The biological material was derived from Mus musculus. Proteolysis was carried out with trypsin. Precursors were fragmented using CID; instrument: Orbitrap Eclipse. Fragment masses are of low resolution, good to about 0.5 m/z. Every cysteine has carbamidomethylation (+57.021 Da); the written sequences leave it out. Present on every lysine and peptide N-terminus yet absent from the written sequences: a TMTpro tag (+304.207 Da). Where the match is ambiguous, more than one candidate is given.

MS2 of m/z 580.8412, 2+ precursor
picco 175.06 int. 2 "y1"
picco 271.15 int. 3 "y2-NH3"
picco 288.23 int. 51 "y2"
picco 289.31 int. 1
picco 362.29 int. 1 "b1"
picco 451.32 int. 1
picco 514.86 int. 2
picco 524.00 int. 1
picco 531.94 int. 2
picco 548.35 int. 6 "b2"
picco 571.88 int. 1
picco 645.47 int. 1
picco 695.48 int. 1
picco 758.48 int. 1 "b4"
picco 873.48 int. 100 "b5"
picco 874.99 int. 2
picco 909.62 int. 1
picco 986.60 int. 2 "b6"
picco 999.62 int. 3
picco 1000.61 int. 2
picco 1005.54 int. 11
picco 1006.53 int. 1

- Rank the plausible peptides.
  * GWPLDIR (99%)

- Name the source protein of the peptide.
  Aconitate hydratase, mitochondrial (Aco2, Q99KI0), residues 372 to 378.